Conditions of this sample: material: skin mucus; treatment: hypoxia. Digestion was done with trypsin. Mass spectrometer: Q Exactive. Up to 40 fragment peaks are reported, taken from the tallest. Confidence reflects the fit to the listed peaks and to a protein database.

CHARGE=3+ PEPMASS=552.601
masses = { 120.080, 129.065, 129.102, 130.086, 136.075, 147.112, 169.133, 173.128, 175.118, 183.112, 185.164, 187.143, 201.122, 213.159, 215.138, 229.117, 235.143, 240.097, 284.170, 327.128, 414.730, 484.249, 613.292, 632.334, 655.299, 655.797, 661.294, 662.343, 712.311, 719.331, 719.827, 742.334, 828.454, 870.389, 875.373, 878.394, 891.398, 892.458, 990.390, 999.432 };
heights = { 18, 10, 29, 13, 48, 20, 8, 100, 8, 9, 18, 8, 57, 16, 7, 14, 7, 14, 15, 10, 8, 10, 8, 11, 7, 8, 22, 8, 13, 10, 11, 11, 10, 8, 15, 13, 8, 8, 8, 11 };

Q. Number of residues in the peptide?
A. Residue count: 14.

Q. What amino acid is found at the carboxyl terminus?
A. Lysine [K].

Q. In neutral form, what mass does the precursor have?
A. Evaluating 3 × (m/z − 1.00728) gives 1654.781 Da.

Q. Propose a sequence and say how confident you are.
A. SLQQSLEQEEAEHK, 99%

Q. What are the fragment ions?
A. y1-H2O at 129.10, y1-NH3 at 130.09, y1 at 147.11, a2 at 173.13, b2-H2O at 183.11, b2 at 201.12, y2 at 284.17, y4 at 484.25, y5 at 613.29, y11-H2O²⁺ at 655.30, y11-NH3²⁺ at 655.80, y12-H2O²⁺ at 719.33, y12-NH3²⁺ at 719.83, y6 at 742.33, y7 at 870.39, y8 at 999.43

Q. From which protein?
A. Rho-associated protein kinase 2 (ROCK2, A0A671WEK3), residues 689 to 702.